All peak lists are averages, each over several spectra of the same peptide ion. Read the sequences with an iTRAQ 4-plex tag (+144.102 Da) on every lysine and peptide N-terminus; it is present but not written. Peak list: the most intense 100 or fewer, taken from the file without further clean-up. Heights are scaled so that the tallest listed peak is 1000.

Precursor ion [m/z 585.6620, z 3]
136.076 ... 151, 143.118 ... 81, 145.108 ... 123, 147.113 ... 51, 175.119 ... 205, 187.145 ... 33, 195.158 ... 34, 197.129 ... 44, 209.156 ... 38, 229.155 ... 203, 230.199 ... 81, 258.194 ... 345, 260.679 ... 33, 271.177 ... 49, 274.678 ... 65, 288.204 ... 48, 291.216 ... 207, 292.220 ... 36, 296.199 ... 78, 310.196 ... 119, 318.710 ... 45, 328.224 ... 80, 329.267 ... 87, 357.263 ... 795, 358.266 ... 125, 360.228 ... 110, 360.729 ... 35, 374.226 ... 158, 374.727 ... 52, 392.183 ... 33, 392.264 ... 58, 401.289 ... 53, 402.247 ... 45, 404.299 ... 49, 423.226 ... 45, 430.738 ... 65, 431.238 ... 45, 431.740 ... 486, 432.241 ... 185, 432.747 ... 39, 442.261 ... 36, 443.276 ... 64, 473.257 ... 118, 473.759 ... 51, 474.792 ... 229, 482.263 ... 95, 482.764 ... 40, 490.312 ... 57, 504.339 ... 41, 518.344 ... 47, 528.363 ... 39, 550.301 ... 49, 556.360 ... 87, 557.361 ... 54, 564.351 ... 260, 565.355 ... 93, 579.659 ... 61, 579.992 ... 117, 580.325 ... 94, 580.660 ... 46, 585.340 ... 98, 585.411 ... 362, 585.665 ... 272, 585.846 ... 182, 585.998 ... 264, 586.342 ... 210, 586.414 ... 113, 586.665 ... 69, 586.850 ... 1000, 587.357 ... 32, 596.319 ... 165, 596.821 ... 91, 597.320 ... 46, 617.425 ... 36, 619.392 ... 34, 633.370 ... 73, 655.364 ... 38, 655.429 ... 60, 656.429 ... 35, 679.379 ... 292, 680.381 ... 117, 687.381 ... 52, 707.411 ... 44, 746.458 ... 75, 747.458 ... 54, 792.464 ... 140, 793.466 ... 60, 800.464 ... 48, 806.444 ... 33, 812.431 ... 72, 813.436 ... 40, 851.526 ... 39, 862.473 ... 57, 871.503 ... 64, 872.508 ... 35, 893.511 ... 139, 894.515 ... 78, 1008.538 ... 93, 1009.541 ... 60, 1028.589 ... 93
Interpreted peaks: 175.119 [y1 +R], 288.204 [y2 +L], 401.289 [y3 +I], 564.351 [y4 +Y], 679.379 [y5 +D], 792.464 [y6 +L], 893.511 [y7 +T], 1008.538 [y8 +D], 209.156 [b1^2 +K], 274.678 [b2^2 +M], 310.196 [b3^2 +A], 374.226 [b4^2 +Q], 862.473 [b5 +D], 431.740 [b5^2], 482.263 [b6^2 +T], 596.319 [b8^2 +LD], 271.177 [y2-NH3], 423.226 [b5-NH3^2], 473.257 [b6-H2O^2], 579.659 [prec-H2O^3], 579.992 [prec-NH3^3], 585.665 [prec^3], 392.183 [internal LDY], 136.076 [immonium Y], 145.108 [whole tag], 374.727 [b4^2 13C], 432.241 [b5^2 13C], 432.747 [b5^2 13C2], 473.759 [b6-H2O^2 13C], 482.764 [b6^2 13C], 565.355 [y4 13C], 580.325 [prec-NH3^3 13C], 580.660 [prec-NH3^3 13C2], 585.998 [prec^3 13C], 586.342 [prec^3 13C2], 596.821 [b8^2 13C], 597.320 [b8^2 13C2], 680.381 [y5 13C], 793.466 [y6 13C], 894.515 [y7 13C], 1009.541 [y8 13C]
Ranked matches:
  KMAQDTLDYILR - 99%
PTMs: only the fixed ones | Theoretical neutral mass: 1753.9640 Da | Explained intensity: 44% | Backbone bonds with an ion: 11 of 11

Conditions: Origin (species): Plasmodium falciparum. Note that fragmentation was by HCD.